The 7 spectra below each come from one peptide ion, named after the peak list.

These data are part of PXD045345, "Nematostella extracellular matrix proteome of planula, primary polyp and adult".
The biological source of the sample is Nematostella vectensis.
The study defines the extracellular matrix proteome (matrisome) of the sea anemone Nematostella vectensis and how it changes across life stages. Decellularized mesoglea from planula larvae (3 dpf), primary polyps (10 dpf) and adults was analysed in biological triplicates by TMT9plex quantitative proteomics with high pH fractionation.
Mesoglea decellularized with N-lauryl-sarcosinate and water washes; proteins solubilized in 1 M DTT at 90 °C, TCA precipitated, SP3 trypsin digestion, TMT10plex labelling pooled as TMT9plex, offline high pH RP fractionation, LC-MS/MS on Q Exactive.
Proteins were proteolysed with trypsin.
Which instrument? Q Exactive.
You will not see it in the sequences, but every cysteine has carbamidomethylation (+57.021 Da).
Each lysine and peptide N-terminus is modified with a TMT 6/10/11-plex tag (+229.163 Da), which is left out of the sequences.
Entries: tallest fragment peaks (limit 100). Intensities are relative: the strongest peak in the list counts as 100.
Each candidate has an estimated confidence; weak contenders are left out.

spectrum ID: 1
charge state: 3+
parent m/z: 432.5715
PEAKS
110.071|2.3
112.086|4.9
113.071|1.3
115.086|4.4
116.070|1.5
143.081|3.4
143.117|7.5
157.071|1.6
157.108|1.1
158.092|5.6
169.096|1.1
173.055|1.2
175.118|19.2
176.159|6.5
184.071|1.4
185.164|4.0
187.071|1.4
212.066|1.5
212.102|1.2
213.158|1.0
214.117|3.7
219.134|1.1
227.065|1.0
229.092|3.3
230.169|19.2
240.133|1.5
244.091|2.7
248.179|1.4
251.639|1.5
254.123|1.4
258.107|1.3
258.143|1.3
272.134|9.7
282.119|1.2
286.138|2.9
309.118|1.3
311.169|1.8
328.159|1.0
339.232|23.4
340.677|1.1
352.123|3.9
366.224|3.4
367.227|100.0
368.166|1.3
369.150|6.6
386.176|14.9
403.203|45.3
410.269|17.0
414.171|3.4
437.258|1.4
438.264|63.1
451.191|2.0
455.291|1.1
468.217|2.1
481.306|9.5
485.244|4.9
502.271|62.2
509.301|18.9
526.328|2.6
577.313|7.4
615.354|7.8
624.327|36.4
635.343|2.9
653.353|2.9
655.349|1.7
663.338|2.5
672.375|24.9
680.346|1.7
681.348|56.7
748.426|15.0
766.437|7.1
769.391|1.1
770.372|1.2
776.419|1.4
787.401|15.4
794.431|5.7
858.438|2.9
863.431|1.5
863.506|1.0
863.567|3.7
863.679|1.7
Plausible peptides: {"HAADGLVNNR": "confident, 99%"}
Modified residues: only the fixed ones
Elemental formula: C51[13C]4H91N18[15N]O17
Theoretical neutral mass: 1294.6945 Da
From protein: Phospholipid-transporting ATPase (NEMVEDRAFT_v1g10129, A7SJW8)
Organism: Nematostella vectensis
Order not shown by the fragments: none
Interpreted peaks:
- Imm-H, 110.071
- Imm-R-17, 112.086
- int. AA-28, 115.086
- int. AA, 143.081
- y1-18, 157.108
- y1-17, 158.092
- int. DG, 173.055
- y1, 175.118
- int. LV-28, 185.164
- int. AD, 187.071
- int. LV, 213.158
- int. VN, 214.117
- int. NN, 229.092
- tag ion, 230.169
- int. ADG, 244.091
- y4^2+, 251.639
- int. AAD, 258.107
- y2-17, 272.134
- int. DGL, 286.138
- int. VNN, 328.159
- a1, 339.232
- b1, 367.227
- y3-17, 386.176
- y3, 403.203
- a2, 410.269
- b2, 438.264
- a3, 481.306
- y4-17, 485.244
- y4, 502.271
- b3, 509.301
- y5, 615.354
- b4, 624.327
- a5, 653.353
- y6-17, 655.349
- b5-18, 663.338
- y6, 672.375
- b5, 681.348
- a6, 766.437
- y7-18, 769.391
- y7-17, 770.372
- b6-18, 776.419
- y7, 787.401
- b6, 794.431
- y8, 858.438

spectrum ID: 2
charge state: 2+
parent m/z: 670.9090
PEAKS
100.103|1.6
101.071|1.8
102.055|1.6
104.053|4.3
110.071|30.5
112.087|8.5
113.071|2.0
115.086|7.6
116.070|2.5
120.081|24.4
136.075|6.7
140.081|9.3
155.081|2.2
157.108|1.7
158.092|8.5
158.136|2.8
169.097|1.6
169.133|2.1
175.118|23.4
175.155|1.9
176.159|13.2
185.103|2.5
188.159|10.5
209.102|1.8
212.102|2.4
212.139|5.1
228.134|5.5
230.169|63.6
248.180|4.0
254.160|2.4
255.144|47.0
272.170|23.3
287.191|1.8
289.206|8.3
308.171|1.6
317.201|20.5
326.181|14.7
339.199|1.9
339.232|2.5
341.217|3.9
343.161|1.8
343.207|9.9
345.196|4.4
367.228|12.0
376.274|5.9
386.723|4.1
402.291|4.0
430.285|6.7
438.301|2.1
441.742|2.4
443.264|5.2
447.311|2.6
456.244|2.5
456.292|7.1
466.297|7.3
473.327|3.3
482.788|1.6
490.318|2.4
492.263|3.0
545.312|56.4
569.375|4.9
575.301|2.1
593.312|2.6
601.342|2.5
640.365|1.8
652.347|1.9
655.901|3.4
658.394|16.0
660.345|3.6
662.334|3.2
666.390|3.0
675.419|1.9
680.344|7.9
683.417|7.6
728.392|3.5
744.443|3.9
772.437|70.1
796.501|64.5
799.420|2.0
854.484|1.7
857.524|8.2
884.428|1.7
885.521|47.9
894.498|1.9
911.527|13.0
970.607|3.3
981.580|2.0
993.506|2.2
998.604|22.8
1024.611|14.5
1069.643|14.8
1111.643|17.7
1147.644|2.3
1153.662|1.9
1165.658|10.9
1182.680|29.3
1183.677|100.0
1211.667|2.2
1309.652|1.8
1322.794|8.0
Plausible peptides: {"SLDLNLLAPR": "confident, 99%"}
Modified residues: only the fixed ones
Elemental formula: C57[13C]4H106N15[15N]O17
Theoretical neutral mass: 1339.8026 Da
From protein: Dynamin N-terminal domain-containing protein (NEMVEDRAFT_v1g171246, A7SJH7)
Organism: Nematostella vectensis
Order not shown by the fragments: none
Interpreted peaks:
- Imm-R-17, 112.087
- y1-18, 157.108
- y1-17, 158.092
- int. AP, 169.097
- y1, 175.118
- int. LN, 228.134
- tag ion, 230.169
- y2-18, 254.160
- y2-17, 255.144
- y2, 272.170
- a1, 289.206
- b1, 317.201
- y3-17, 326.181
- int. LNL, 341.217
- int. DLN, 343.161
- y3, 343.207
- a2, 402.291
- b2, 430.285
- int. LDLN, 456.244
- y4, 456.292
- b3, 545.312
- y5, 569.375
- b4, 658.394
- y6-17, 666.390
- y6, 683.417
- a5, 744.443
- b5, 772.437
- y7, 796.501
- a6, 857.524
- b6, 885.521
- y8-17, 894.498
- y8, 911.527
- a7, 970.607
- b7-17, 981.580
- b7, 998.604
- y9, 1024.611
- b8, 1069.643

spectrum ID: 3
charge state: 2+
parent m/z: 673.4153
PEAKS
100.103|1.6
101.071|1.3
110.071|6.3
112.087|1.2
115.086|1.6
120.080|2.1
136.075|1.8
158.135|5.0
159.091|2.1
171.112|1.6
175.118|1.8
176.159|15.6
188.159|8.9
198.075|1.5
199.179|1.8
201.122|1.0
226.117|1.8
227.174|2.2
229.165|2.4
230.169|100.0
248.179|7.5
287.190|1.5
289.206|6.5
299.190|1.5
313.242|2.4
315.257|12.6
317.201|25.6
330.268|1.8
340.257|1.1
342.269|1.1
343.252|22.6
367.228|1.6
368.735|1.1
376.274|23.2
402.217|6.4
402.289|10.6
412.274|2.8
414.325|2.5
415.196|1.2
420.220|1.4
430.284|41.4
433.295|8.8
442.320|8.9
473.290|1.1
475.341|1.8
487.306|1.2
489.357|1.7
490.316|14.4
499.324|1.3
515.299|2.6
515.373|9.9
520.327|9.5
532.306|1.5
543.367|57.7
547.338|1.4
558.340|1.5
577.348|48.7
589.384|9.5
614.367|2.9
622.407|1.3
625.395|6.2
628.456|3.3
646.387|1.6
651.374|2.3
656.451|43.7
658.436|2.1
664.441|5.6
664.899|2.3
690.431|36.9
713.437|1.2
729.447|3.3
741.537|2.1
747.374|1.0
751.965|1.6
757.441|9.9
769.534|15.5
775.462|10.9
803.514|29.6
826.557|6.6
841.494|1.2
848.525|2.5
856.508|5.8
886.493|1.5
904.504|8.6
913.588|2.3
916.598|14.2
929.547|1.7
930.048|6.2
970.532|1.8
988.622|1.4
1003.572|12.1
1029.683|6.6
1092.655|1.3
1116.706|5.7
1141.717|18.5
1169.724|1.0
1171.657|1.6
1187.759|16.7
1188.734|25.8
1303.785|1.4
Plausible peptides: {"IVEWVNK": "confident, 99%"}
Modified residues: only the fixed ones
Elemental formula: C58[13C]8H106N12[15N]2O15
Theoretical neutral mass: 1344.8171 Da
From protein: Uncharacterized protein (NEMVEDRAFT_v1g167354, A7S7E1)
Organism: Nematostella vectensis
Order not shown by the fragments: none
Interpreted peaks:
- Imm-W, 159.091
- tag ion, 230.169
- a1, 315.257
- b1, 343.252
- y1, 376.274
- a2, 414.325
- int. VEW, 415.196
- b2, 442.320
- y2-17, 473.290
- y2, 490.316
- a3, 543.367
- y3, 589.384
- precursor-17^2+, 664.899
- a4, 729.447
- b4, 757.441
- y4, 775.462
- b5, 856.508
- y5-18, 886.493
- y5, 904.504
- y6, 1003.572

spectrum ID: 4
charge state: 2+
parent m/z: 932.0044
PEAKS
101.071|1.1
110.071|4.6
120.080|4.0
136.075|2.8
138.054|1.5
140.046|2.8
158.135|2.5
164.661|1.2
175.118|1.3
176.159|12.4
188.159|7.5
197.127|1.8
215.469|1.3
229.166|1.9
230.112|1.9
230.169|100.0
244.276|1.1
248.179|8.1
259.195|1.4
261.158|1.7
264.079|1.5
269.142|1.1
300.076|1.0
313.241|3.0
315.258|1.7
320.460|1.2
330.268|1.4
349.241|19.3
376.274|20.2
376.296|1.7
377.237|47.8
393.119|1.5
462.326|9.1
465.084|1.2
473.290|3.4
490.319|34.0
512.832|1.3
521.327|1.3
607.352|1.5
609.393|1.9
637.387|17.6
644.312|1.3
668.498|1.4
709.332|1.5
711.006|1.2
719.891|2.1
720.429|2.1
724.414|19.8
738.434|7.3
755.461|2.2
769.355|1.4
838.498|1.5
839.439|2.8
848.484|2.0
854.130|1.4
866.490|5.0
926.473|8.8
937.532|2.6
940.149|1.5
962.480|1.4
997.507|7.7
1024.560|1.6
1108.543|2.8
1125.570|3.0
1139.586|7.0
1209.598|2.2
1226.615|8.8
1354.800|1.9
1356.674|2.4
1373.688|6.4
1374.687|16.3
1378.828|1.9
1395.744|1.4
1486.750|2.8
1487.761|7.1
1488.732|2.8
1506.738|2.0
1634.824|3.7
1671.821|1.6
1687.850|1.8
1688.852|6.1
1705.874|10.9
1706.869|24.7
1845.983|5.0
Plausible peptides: {"FIFTQASDSFNK": "confident, 99%"}
Modified residues: only the fixed ones
Elemental formula: C81[13C]8H133N17[15N]2O24
Theoretical neutral mass: 1861.9980 Da
From protein: Cytosol aminopeptidase (NEMVEDRAFT_v1g247890, A7SX56)
Organism: Nematostella vectensis
Order not shown by the fragments: none
Interpreted peaks:
- Imm-Q, 101.071
- Imm-F, 120.080
- int. TQ, 230.112
- tag ion, 230.169
- int. IF, 261.158
- a1, 349.241
- y1, 376.274
- b1, 377.237
- a2, 462.326
- y2-17, 473.290
- b2, 490.319
- a3, 609.393
- b3, 637.387
- b4-18, 720.429
- y4, 724.414
- b4, 738.434
- a5, 838.498
- y5, 839.439
- b5-18, 848.484
- b5, 866.490
- y6, 926.473
- b6, 937.532
- y7, 997.507
- b7, 1024.560
- y8-17, 1108.543
- y8, 1125.570
- b8, 1139.586
- b9-17, 1209.598
- b9, 1226.615
- b10, 1373.688

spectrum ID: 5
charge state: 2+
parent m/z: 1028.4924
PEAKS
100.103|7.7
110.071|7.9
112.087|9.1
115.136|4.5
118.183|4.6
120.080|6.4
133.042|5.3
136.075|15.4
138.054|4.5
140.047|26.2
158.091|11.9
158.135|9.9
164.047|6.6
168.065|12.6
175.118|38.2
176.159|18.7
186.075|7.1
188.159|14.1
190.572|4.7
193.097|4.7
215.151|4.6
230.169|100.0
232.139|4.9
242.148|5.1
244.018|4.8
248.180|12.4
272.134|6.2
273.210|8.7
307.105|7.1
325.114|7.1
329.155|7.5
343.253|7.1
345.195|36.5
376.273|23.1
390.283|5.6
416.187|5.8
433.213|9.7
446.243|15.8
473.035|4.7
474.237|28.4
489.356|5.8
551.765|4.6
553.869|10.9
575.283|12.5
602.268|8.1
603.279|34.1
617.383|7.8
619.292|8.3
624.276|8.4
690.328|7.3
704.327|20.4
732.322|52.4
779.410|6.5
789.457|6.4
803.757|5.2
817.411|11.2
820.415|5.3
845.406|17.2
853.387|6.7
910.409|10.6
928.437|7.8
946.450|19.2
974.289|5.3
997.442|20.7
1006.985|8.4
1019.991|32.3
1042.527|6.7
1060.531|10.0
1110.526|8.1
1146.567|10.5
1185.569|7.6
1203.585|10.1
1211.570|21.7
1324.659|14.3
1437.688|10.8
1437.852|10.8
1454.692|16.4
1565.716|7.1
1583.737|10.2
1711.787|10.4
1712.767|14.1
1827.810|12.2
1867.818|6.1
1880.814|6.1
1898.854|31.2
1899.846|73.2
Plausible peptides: {"DEEEITLSGYAWSGGGR": "confident, 99%"}
Modified residues: only the fixed ones
Elemental formula: C86[13C]4H135N22[15N]O32
Theoretical neutral mass: 2054.9748 Da
From protein: sulfite oxidase (NEMVEDRAFT_v1g228729, A7RTU7)
Organism: Nematostella vectensis
Order not shown by the fragments: S13-G15
Interpreted peaks:
- Imm-R-17, 112.087
- Imm-Y, 136.075
- y1-17, 158.091
- y1, 175.118
- tag ion, 230.169
- y2, 232.139
- y3-17, 272.134
- y4-17, 329.155
- b1, 345.195
- y5-17, 416.187
- y5, 433.213
- a2, 446.243
- b2, 474.237
- a3, 575.283
- y6-17, 602.268
- b3, 603.279
- y6, 619.292
- y7, 690.328
- a4, 704.327
- b4, 732.322
- a5, 817.411
- b5, 845.406
- y8, 853.387
- y9, 910.409
- b6-18, 928.437
- b6, 946.450
- y10, 997.442
- y11, 1110.526
- b8, 1146.567
- b9-18, 1185.569
- b9, 1203.585
- y12, 1211.570
- y13, 1324.659
- b11, 1437.688
- y15-17, 1565.716
- y16, 1711.787

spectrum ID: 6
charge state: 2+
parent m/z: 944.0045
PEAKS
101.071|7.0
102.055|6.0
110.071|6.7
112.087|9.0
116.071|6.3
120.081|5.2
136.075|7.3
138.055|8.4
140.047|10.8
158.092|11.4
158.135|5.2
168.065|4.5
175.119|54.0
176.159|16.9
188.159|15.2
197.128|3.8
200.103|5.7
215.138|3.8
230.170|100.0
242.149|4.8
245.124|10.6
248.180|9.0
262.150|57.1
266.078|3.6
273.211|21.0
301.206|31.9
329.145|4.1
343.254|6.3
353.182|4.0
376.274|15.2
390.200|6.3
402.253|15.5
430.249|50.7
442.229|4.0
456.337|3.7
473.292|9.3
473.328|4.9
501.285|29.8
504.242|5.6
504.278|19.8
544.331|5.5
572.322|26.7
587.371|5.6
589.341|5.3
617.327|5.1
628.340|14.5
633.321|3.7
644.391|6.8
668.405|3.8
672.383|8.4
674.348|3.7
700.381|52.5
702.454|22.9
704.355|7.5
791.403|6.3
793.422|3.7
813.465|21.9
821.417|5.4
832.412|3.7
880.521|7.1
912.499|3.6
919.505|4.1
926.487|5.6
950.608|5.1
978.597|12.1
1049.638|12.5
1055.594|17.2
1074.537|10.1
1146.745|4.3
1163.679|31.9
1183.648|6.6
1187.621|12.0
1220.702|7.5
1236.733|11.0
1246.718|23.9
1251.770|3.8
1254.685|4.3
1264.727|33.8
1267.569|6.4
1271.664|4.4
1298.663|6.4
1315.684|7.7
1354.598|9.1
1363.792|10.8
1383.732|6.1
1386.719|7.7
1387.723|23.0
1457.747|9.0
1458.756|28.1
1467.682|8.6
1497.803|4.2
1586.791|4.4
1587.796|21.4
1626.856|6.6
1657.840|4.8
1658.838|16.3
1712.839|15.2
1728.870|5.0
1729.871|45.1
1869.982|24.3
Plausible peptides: {"AEAAQIELQAELESR": "confident, 99%"}
Modified residues: only the fixed ones
Elemental formula: C77[13C]4H136N21[15N]O29
Theoretical neutral mass: 1885.9948 Da
From protein: Major vault protein (NEMVEDRAFT_v1g238247, A7RH80)
Organism: Nematostella vectensis
Order not shown by the fragments: E7-L8, L12-E13
Interpreted peaks:
- Imm-Q, 101.071
- Imm-E, 102.055
- Imm-R-17, 112.087
- y1-17, 158.092
- y1, 175.119
- tag ion, 230.170
- y2-17, 245.124
- y2, 262.150
- a1, 273.211
- b1, 301.206
- int. QAE, 329.145
- a2, 402.253
- b2, 430.249
- int. AQIE, 442.229
- a3, 473.292
- b3, 501.285
- y4, 504.278
- a4, 544.331
- b4, 572.322
- y5, 633.321
- a5, 672.383
- b5, 700.381
- y6, 704.355
- b6, 813.465
- y7, 832.412
- b8, 1055.594
- y9, 1074.537
- b9, 1183.648
- y10, 1187.621
- b10, 1254.685
- y11-17, 1298.663
- y11, 1315.684
- b11, 1383.732
- y12, 1386.719
- y13, 1457.747
- y14, 1586.791

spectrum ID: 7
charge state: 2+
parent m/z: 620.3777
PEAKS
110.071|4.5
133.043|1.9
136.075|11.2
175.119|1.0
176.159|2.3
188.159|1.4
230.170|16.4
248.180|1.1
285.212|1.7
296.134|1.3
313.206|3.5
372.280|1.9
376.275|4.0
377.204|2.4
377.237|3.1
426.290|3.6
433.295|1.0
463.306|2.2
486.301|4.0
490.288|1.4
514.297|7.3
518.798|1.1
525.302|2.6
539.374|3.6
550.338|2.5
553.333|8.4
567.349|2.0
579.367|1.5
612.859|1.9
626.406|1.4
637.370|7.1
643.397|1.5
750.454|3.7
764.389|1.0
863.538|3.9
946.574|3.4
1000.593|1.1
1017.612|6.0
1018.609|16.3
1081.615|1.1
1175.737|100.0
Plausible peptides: {"M[+15.9949]LLSSSK": "fairly confident, 90%"}
Modified residues: oxidation on M1
Elemental formula: C48[13C]8H100N10[15N]2O16S
Theoretical neutral mass: 1238.7310 Da
From protein: Catenin alpha (NEMVEDRAFT_v1g82641, A7RIF5)
Organism: Nematostella vectensis
Order not shown by the fragments: none
Interpreted peaks:
- tag ion, 230.170
- y1, 376.275
- b1, 377.204
- b2-64, 426.290
- y2, 463.306
- b2, 490.288
- b3-64, 539.374
- y3, 550.338
- b4-64, 626.406
- y4, 637.370
- y5, 750.454
- y6, 863.538